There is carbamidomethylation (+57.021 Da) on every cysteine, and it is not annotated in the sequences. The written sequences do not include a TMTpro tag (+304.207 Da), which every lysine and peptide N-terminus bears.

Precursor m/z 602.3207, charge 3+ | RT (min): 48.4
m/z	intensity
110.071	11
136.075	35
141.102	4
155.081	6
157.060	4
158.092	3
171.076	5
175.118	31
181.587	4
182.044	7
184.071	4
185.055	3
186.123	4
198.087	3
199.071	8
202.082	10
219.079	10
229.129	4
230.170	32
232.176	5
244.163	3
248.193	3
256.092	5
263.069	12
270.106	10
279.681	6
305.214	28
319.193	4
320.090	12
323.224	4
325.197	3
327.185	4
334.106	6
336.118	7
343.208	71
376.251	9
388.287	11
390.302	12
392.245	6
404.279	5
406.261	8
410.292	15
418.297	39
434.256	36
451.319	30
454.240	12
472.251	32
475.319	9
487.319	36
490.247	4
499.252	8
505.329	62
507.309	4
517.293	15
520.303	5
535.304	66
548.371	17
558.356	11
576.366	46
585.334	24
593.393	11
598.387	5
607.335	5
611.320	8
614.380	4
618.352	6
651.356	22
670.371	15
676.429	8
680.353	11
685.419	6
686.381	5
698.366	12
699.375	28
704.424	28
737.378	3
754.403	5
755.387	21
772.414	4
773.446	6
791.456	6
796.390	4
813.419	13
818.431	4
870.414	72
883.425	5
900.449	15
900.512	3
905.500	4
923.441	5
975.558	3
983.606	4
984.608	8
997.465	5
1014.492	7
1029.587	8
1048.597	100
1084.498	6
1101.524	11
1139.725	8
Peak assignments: 158.092 -> y1-NH3, 175.118 -> y1, 229.129 -> y2-NH3, 305.214 -> whole tag, 325.197 -> y3-H2O, 343.208 -> y3, 390.302 -> a1, 418.297 -> b1, 454.240 -> y4-H2O, 472.251 -> y4, 487.319 -> b2-H2O, 505.329 -> b2, 548.371 -> a3, 558.356 -> b3-H2O, 576.366 -> b3, 585.334 -> y5, 676.429 -> a4, 699.375 -> y6, 704.424 -> b4, 773.446 -> b5-H2O, 791.456 -> b5, 796.390 -> y7-NH3, 813.419 -> y7, 883.425 -> y8-NH3, 900.449 -> y8, 905.500 -> b6, 997.465 -> y9-NH3, 1014.492 -> y9, 1084.498 -> y10-NH3, 1101.524 -> y10
Assignment: LSAQSNSNNIEPAR (almost certain, 99%)
PTMs: only the fixed ones; Molecular formula: C68[13C]7H126N22[15N]2O27; Theoretical neutral mass: 1803.9400 Da; Mass error: +0.2 ppm; Explained intensity: 41%; Cleavages seen: 12 of 13; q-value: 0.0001; Neutral mass: 1803.940 Da

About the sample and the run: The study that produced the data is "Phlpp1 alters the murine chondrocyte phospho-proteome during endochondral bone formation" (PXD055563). The sample was sourced from Mus musculus. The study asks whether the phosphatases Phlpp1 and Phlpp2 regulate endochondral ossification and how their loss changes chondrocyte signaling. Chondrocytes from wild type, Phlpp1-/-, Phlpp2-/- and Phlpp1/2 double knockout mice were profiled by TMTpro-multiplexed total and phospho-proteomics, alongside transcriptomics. The sample: material: chondrocytes; extract: total protein (unenriched); fraction: 11. The sample was digested using trypsin. The data come from Orbitrap Fusion Lumos.